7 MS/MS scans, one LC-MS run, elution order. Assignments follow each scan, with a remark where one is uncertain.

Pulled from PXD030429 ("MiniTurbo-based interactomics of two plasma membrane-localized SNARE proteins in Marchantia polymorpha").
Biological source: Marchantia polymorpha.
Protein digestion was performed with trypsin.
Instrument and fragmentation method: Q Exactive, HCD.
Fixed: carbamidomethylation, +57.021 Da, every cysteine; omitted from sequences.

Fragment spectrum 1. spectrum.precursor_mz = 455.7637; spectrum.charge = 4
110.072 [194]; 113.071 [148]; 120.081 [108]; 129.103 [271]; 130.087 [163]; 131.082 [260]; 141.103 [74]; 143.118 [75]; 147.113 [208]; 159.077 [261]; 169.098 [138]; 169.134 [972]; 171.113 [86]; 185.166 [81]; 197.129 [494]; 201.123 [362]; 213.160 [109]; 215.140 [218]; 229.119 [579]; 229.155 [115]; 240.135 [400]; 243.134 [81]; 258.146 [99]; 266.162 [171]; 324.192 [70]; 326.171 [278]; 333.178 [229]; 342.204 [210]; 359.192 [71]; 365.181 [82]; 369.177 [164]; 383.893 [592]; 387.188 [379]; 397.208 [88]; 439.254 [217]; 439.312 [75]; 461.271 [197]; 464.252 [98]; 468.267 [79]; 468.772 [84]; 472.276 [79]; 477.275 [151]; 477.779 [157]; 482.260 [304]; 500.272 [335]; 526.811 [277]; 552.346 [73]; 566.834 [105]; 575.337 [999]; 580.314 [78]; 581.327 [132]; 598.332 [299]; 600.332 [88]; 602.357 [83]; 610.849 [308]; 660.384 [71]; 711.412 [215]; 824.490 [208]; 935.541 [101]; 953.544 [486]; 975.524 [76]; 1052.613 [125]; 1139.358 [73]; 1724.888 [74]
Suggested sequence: GTVEIVAPVELIHKGEK at M+1
P(correct): 99%
Chemical formula: C82H139N21O25
Bond coverage: 14 of 16
Neutral mass: 1819.026 Da (M+1 peak)
Explained peaks:
| m/z | ion |
|---|---|
| 110.072 | imm(H) |
| 129.103 | y1-18 |
| 130.087 | y1-17 |
| 131.082 | a2 |
| 141.103 | int. AP-28 |
| 143.118 | int. VA-28 |
| 147.113 | y1 |
| 159.077 | b2 |
| 169.098 | int. AP |
| 169.134 | int. PV-28 |
| 171.113 | int. VA |
| 185.166 | int. IV-28 |
| 197.129 | int. PV |
| 201.123 | int. TV |
| 213.160 | int. IV |
| 215.140 | int. EI-28 |
| 229.119 | int. VE |
| 240.135 | b3-18 |
| 243.134 | int. EI |
| 258.146 | b3 |
| 266.162 | int. HK |
| 324.192 | int. VEI-18 |
| 326.171 | int. PVE |
| 333.178 | y3 |
| 342.204 | int. VEI |
| 359.192 | a4 |
| 369.177 | b4-18 |
| 383.893 | y10^3 |
| 387.188 | b4 |
| 397.208 | int. APVE |
| 439.254 | int. PVEL |
| 461.271 | y4 |
| 468.267 | y8-18^2 |
| 468.772 | y8-18^2 M+1 |
| 472.276 | a5 |
| 477.275 | y8^2 |
| 477.779 | y8^2 M+1 |
| 482.260 | b5-18 |
| 500.272 | b5 |
| 526.811 | y9^2 |
| 575.337 | y10^2 |
| 580.314 | y5-18 |
| 581.327 | b6-18 |
| 598.332 | y5 |
| 610.849 | y11^2 |
| 660.384 | y12^2 |
| 711.412 | y6 |
| 824.490 | y7 |
| 935.541 | y8-18 |
| 953.544 | y8 |
| 1052.613 | y9 |

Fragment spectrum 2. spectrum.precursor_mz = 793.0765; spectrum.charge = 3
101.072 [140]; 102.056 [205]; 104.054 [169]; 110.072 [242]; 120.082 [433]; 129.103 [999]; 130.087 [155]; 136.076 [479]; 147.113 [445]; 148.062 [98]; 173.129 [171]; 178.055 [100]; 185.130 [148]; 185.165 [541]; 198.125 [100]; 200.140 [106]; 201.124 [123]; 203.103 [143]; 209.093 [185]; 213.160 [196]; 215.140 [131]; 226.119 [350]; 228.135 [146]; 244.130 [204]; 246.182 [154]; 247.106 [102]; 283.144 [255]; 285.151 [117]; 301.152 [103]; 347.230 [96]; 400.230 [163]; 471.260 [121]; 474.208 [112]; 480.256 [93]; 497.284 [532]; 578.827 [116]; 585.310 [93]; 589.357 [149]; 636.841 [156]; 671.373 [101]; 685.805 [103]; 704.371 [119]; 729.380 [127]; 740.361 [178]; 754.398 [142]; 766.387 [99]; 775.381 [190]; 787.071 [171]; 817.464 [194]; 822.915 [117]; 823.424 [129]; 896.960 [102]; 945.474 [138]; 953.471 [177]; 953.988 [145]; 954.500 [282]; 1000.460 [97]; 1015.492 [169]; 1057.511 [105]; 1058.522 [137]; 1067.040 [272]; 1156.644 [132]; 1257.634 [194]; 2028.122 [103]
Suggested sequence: DKGGINFTSTVSNTHLDLETVK at M+1
P(correct): 55%
Other possibilities: DKGGINFTSTVSN[Deamidated]THLDLETVK 45%
Either deamidation, or the instrument picked a heavier isotope.
Neutral mass: 2376.208 Da (M+1 peak)
Explained peaks (best match):
| m/z | ion |
|---|---|
| 102.056 | imm(E) |
| 110.072 | imm(H) |
| 120.082 | imm(F) |
| 129.103 | y1-18 |
| 130.087 | y1-17 |
| 147.113 | y1 |
| 226.119 | b2-18 |
| 228.135 | int. GGI |
| 244.130 | b2 |
| 246.182 | y2 |
| 283.144 | b3-18 |
| 301.152 | b3 |
| 347.230 | y3 |
| 400.230 | y7-18^2 |
| 471.260 | b5 |
| 585.310 | b6 |
| 589.357 | y5 |
| 704.371 | y6 |
| 754.398 | y21^3 |
| 787.071 | precursor-17^3 |
| 817.464 | y7 |
| 822.915 | y15^2 |
| 823.424 | y15^2 M+1 |
| 953.471 | y17^2 |
| 1015.492 | b19^2 |
| 1057.511 | b20-17^2 |
| 1058.522 | y20-17^2 |
| 1067.040 | y20^2 |

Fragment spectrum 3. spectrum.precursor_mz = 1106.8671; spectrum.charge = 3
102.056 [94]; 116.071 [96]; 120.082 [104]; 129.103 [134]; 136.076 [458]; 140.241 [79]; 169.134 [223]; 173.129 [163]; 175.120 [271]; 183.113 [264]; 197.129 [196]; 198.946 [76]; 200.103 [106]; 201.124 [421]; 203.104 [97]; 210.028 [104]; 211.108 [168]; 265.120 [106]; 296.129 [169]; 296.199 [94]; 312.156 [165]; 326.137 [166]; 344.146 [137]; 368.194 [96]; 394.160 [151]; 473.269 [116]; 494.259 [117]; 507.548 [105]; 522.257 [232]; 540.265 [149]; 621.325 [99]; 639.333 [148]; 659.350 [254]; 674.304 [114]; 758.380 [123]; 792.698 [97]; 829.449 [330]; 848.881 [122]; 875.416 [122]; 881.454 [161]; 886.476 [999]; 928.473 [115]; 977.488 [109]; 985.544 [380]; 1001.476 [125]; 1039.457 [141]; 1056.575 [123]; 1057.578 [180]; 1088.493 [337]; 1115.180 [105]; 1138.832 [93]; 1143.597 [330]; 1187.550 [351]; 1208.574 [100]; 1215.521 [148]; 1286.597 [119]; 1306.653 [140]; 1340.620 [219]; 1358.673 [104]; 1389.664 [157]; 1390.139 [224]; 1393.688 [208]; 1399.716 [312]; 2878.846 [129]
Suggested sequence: EVDPVVYNM[Oxidation]LHEDPGN[Deamidated]VSYSAVGGLNEQIR
P(correct): 50%
Other possibilities: EVDPVVYNM[Oxidation]LHEDPGNVSYSAVGGLNEQIR at M+1 30%; EVDPVVYN[Deamidated]M[Oxidation]LHEDPGNVSYSAVGGLNEQIR 5%
Either deamidation, or the instrument picked a heavier isotope.
Neutral mass: 3317.579 Da
Explained peaks (best match):
| m/z | ion |
|---|---|
| 102.056 | a1 |
| 136.076 | imm(Y) |
| 169.134 | int. PV-28 |
| 175.120 | y1 |
| 197.129 | int. PV |
| 201.124 | a2 |
| 211.108 | b2-18 |
| 296.199 | int. PVV |
| 312.156 | int. VDP |
| 326.137 | b3-18 |
| 344.146 | b3 |
| 522.257 | b5-18 |
| 540.265 | b5 |
| 621.325 | b6-18 |
| 639.333 | b6 |
| 659.350 | y5 |
| 829.449 | y7 |
| 881.454 | y17^2 |
| 886.476 | y8 |
| 985.544 | y9 |
| 1056.575 | y10 |
| 1088.493 | b19^2 |
| 1143.597 | y11 |
| 1306.653 | y12 |
| 1340.620 | y24^2 |
| 1390.139 | y25^2 |
| 1393.688 | y13 |

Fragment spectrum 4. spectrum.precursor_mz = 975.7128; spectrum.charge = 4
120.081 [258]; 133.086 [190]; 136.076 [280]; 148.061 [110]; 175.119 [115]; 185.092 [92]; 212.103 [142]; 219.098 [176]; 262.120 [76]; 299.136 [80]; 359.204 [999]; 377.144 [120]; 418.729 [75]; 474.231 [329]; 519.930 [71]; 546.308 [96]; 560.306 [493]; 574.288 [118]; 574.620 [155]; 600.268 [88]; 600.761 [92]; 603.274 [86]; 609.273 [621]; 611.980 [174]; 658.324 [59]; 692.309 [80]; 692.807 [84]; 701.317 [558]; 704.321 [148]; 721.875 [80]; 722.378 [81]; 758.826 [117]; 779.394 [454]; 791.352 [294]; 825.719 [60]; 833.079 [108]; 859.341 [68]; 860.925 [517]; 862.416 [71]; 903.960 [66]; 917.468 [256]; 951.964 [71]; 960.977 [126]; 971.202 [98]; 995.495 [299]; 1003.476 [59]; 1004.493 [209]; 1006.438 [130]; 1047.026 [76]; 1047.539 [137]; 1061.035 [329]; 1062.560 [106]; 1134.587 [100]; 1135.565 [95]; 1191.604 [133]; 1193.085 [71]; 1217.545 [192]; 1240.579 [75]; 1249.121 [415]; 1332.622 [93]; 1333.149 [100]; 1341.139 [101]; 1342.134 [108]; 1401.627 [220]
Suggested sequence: RPTNNPRPSVPPEDYLSSLFNDPSPNSQSTEDPSR at M+2
P(correct): 99%
Chemical formula: C165H253N49O61
Bond coverage: 20 of 34
Species: Marchantia polymorpha
Neutral mass: 3898.822 Da (M+2 peak)
Explained peaks:
| m/z | ion |
|---|---|
| 120.081 | imm(F) |
| 136.076 | imm(Y) |
| 175.119 | y1 |
| 185.092 | int. PS |
| 212.103 | int. NP |
| 262.120 | int. FN |
| 299.136 | int. SPN |
| 359.204 | y3 |
| 377.144 | int. FND |
| 418.729 | b7^2 |
| 474.231 | y4 |
| 519.930 | b14^3 |
| 560.306 | b10^2 |
| 574.288 | b15^3 |
| 574.620 | b15^3 M+1 |
| 600.268 | y11-18^2 |
| 600.761 | y11-17^2 |
| 603.274 | y5 |
| 609.273 | y11^2 |
| 611.980 | b16^3 |
| 692.309 | y13-18^2 |
| 692.807 | y13-17^2 |
| 701.317 | y13^2 |
| 704.321 | y6 |
| 721.875 | b13^2 |
| 722.378 | b13^2 M+1 |
| 758.826 | y14^2 |
| 779.394 | b14^2 |
| 791.352 | y7 |
| 833.079 | b22^3 |
| 860.925 | b15^2 |
| 917.468 | b16^2 |
| 951.964 | b17-18^2 |
| 960.977 | b17^2 |
| 995.495 | b18-18^2 |
| 1004.493 | b18^2 |
| 1006.438 | y9 |
| 1061.035 | b19^2 |
| 1134.587 | b20^2 |
| 1191.604 | b21^2 |
| 1217.545 | y11 |
| 1249.121 | b22^2 |
| 1332.622 | b24-17^2 |
| 1341.139 | b24^2 |
| 1401.627 | y13 |

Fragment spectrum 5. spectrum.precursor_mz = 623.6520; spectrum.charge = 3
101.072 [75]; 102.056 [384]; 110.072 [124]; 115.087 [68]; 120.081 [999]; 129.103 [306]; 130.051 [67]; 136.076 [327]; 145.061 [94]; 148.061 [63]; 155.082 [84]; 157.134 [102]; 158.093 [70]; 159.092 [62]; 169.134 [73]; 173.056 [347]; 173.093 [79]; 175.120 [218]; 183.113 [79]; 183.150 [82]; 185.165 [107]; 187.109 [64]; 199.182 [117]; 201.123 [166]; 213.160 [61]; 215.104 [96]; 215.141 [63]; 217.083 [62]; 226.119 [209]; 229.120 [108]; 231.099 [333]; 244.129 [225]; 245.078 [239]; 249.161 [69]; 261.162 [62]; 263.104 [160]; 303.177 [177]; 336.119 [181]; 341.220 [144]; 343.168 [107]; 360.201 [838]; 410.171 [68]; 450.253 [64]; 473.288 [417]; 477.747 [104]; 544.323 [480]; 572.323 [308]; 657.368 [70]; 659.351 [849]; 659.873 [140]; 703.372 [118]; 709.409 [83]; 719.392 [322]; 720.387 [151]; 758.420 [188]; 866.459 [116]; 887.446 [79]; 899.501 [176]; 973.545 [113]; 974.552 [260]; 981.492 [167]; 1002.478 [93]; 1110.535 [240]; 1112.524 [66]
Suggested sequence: KACIVFFDEVDAIGGAR at M+1
P(correct): 99%
Chemical formula: C83H130N22O25S
Bond coverage: 11 of 16
Species: Marchantia polymorpha
Neutral mass: 1867.934 Da (M+1 peak)
Explained peaks:
| m/z | ion |
|---|---|
| 102.056 | imm(E) |
| 120.081 | imm(F) |
| 158.093 | y1-17 |
| 175.120 | y1 |
| 183.113 | b2-17 |
| 185.165 | int. IV-28 |
| 187.109 | int. VD-28 |
| 201.123 | int. EV-28 |
| 213.160 | int. IV |
| 215.104 | int. VD |
| 217.083 | int. DE-28 |
| 229.120 | int. EV |
| 245.078 | int. DE |
| 263.104 | int. FD |
| 303.177 | y3 |
| 360.201 | y4 |
| 410.171 | int. FFD |
| 473.288 | y5 |
| 544.323 | y6 |
| 572.323 | b5 |
| 659.351 | y7 |
| 719.392 | b6 |
| 758.420 | y8 |
| 866.459 | b7 |
| 981.492 | b8 |
| 1002.478 | y10 |
| 1110.535 | b9 |

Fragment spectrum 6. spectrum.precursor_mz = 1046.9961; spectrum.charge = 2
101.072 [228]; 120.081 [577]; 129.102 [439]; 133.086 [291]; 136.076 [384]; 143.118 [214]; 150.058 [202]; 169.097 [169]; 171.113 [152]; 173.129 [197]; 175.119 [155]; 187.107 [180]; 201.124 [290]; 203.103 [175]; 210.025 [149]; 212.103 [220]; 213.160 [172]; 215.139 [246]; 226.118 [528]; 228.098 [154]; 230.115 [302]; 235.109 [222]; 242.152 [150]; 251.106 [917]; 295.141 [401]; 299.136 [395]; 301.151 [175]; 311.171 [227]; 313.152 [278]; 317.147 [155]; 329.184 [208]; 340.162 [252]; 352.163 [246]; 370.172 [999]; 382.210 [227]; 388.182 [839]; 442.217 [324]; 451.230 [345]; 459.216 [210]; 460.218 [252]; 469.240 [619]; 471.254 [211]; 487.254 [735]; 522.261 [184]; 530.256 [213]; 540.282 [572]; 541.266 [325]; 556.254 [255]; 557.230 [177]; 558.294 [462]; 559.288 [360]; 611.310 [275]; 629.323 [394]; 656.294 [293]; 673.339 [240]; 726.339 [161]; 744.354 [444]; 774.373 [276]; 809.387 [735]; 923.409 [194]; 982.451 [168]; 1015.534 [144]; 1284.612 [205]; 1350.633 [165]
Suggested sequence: SASAAVAADPETVNPQSFVTM
P(correct): 90%
Chemical formula: C89H141N23O33S
Bond coverage: 9 of 20
Species: Marchantia polymorpha
Neutral mass: 2091.978 Da
Explained peaks:
| m/z | ion |
|---|---|
| 101.072 | imm(Q) |
| 120.081 | imm(F) |
| 143.118 | int. AV-28 |
| 150.058 | y1 |
| 171.113 | int. AV |
| 173.129 | int. TV-28 |
| 201.124 | int. TV |
| 212.103 | int. NP |
| 226.118 | int. PQ |
| 228.098 | b3-18 |
| 230.115 | int. ASA |
| 235.109 | int. SF |
| 242.152 | int. AAV |
| 251.106 | y2 |
| 295.141 | int. PQS-18 |
| 299.136 | b4-18 |
| 301.151 | int. ASAA |
| 311.171 | int. VNP |
| 313.152 | int. PQS |
| 317.147 | b4 |
| 329.184 | int. SAAV |
| 340.162 | int. NPQ |
| 370.172 | b5-18 |
| 388.182 | b5 |
| 460.218 | int. PQSF |
| 469.240 | b6-18 |
| 487.254 | b6 |
| 540.282 | b7-18 |
| 541.266 | int. PETVN |
| 558.294 | b7 |
| 559.288 | int. PQSFV |
| 611.310 | b8-18 |
| 629.323 | b8 |
| 726.339 | b9-18 |
| 744.354 | b9 |
| 809.387 | y7 |
| 1284.612 | b14 |

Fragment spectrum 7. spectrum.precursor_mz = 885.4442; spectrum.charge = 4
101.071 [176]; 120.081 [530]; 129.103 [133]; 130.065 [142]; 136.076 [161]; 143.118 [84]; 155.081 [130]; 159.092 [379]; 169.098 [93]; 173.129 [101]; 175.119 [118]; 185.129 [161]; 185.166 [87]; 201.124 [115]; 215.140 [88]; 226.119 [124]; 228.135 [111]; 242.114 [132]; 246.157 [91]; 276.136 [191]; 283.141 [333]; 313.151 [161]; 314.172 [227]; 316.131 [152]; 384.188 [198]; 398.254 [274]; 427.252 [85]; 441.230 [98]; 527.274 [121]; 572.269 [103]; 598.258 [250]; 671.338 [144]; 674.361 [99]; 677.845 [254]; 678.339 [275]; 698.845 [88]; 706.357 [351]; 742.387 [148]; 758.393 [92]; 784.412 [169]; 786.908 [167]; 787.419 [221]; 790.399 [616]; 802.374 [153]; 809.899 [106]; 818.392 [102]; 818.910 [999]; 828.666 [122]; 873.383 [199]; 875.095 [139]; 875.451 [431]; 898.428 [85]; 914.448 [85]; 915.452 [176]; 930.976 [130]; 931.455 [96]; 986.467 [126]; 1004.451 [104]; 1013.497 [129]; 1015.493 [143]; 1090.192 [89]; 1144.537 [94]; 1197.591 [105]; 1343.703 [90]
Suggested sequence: ISGINAEVMPGQWEFQIGPAGPLETGDHVM[Oxidation]IAR at M+2
P(correct): 85%
Other possibilities: other 15%
Chemical formula: C156H242N42O48S2
Bond coverage: 14 of 32
Neutral mass: 3537.748 Da (M+2 peak)
Explained peaks:
| m/z | ion |
|---|---|
| 101.071 | imm(Q) |
| 120.081 | imm(F) |
| 155.081 | int. PG |
| 159.092 | imm(W) |
| 169.098 | int. PA |
| 173.129 | a2 |
| 175.119 | y1 |
| 185.129 | int. IA |
| 201.124 | b2 |
| 226.119 | int. GPA |
| 228.135 | int. IN |
| 246.157 | y2 |
| 276.136 | int. FQ |
| 283.141 | int. PGQ |
| 316.131 | int. WE |
| 527.274 | y15^3 |
| 598.258 | int. PGQWE |
| 677.845 | y12^2 |
| 706.357 | y13^2 |
| 784.412 | b8 |
| 786.908 | y16-64^2 |
| 790.399 | y15^2 |
| 809.899 | y16-18^2 |
| 818.910 | y16^2 |
| 875.451 | y17^2 |
| 898.428 | b9-17 |
| 914.448 | y8 |
| 915.452 | b9 |
| 930.976 | y18-17^2 |
| 1015.493 | y9 |
| 1144.537 | y10 |
| 1197.591 | b12 |